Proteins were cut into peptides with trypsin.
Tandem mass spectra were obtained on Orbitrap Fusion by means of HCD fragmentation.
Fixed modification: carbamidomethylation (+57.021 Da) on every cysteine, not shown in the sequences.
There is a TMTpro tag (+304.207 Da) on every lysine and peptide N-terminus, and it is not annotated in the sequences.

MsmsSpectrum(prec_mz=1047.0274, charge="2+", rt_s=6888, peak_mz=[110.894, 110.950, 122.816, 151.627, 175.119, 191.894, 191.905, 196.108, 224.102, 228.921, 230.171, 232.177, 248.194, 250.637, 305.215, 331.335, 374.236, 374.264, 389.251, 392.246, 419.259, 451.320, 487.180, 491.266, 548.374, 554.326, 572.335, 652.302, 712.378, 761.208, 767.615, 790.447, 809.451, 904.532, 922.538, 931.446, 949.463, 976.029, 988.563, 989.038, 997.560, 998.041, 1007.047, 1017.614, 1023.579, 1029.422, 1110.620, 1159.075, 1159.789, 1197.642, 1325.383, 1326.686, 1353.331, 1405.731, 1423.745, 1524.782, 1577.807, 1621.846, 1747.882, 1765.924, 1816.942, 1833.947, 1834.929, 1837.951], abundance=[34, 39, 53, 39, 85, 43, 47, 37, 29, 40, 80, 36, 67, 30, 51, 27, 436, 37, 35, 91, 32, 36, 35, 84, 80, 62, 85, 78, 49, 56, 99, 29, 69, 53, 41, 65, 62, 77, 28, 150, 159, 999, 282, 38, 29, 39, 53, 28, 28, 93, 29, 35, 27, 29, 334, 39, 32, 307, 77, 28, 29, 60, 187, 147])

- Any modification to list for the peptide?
  Yes. What should be reported: phosphorylation on S1.

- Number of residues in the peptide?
  16 residues.

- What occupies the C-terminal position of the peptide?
  Arginine, symbol R.

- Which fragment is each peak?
  175.119 y1, 389.251 y3, 809.451 y7, 922.538 y8, 1023.579 y9, 1110.620 y10, 1197.642 y11, 1326.686 y12, 1423.745 y13, 712.378 y13^2+, 1524.782 y14, 1621.846 y15, 904.532 y8-18, 1405.731 y13-18, 572.335 b3-98, 652.302 b3-18, 998.041 precursor-98^2+, 305.215 intact tag

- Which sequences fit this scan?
  * S[Phospho]PTPESSTIASYVTLR (confident, 99%)